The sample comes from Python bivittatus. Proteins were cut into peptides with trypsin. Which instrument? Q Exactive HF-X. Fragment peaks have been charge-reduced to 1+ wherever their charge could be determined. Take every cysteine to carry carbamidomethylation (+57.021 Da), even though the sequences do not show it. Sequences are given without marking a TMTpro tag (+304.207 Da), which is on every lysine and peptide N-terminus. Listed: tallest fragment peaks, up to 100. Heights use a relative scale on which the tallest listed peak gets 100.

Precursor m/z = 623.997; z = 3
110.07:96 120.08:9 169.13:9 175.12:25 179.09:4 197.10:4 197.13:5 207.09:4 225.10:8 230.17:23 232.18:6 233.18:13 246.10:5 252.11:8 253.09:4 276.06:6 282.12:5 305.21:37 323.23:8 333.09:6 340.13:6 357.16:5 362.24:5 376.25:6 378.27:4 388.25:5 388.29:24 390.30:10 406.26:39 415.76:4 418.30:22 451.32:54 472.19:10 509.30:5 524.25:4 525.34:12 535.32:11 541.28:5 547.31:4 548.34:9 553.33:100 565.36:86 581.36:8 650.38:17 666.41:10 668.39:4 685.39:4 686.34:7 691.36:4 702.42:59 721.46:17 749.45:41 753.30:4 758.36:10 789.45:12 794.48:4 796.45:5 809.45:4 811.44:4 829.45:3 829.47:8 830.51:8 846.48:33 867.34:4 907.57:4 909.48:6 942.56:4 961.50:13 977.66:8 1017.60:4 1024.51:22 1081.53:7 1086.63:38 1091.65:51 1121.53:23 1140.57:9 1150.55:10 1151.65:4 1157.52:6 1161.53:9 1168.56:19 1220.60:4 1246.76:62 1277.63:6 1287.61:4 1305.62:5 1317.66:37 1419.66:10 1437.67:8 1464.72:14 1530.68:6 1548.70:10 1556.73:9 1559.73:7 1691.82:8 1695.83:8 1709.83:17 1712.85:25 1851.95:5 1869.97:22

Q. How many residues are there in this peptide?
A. 11 residues.

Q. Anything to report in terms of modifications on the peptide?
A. No, nothing to report.

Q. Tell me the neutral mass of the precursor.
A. Subtract 1.00728 from the m/z and multiply the result by 3: 1868.969 Da.

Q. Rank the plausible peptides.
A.
1. TFPVCDGSHNK (prob. 99%)

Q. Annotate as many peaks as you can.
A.
110.07 immonium H
120.08 immonium F
169.13 int PV-CO
197.10 int SH-CO
197.13 int PV
207.09 int SH-H2O
225.10 int SH
252.11 int HN
276.06 int CD
282.12 int GSH
305.21 tag ion
333.09 int CDG
357.16 int PVC
378.27 a1
406.26 b1
451.32 y1
472.19 int PVCD
525.34 a2
535.32 b2-H2O
548.34 y2-NH3
553.33 b2
565.36 y2
650.38 b3
685.39 y3-NH3
702.42 y3
721.46 a4
749.45 b4
789.45 y4
829.45 y5-NH3
846.48 y5
909.48 b5
961.50 y6
1024.51 b6
1081.53 b7
1121.53 y7
1140.57 a8
1150.55 b8-H2O
1168.56 b8
1220.60 y8
1277.63 a9
1287.61 b9-H2O
1305.62 b9
1317.66 y9
1419.66 b10
1464.72 y10
1869.97 precursor

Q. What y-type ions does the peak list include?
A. y1, y2, y3, y4, y5, y6, y7, y8, y9 and y10.

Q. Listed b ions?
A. b1, b2, b3, b4, b5, b6, b7, b8, b9 and b10.

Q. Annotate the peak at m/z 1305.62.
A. m/z 1305.62 is identified as b9, representing the first 9 residues (TFPVCDGSH), charge 1+.

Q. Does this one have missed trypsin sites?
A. The peptide contains none.